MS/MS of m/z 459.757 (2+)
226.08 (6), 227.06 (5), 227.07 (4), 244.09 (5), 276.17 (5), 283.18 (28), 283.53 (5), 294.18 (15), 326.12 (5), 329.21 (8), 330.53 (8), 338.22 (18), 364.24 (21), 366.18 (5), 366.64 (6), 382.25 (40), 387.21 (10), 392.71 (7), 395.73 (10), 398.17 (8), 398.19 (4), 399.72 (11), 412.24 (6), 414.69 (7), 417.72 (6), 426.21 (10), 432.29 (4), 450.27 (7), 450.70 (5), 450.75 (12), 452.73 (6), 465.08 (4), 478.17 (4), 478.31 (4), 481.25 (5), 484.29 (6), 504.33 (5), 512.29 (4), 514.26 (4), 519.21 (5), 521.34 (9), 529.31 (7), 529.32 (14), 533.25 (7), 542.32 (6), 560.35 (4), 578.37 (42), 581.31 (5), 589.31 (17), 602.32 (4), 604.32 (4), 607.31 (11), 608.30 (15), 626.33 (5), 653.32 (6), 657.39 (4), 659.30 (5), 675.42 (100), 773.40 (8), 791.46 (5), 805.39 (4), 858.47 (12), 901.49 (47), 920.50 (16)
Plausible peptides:
1. QDPGKVFK (prob. 99%)
Formula: C42H67N11O12
Calculated mass: 917.4971 Da
Share of listed intensity explained: 46%
Backbone bonds with an ion: 5 of 7
Order taken from the database: K5-V6, F7-K8
Annotation: b2-H2O (226.08), b2-NH3 (227.07), b2 (244.09), int PGK (283.18), y2 (294.18), y6++ (338.22), int PGKV (382.25), y7-NH3++ (387.21), y7++ (395.73), b4 (398.17), parent-H2O++ (450.75), y4 (521.34), y5 (578.37), b6-NH3 (608.30), y6 (675.42)

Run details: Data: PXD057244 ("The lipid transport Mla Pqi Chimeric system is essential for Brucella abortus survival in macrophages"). The sample material stems from Brucella abortus. Conditions of this sample: material: cell lysate; extract: Strep-tag affinity pull-down of MpcA (MagStrep XT beads). Digestion was done with trypsin. Measured on timsTOF Pro.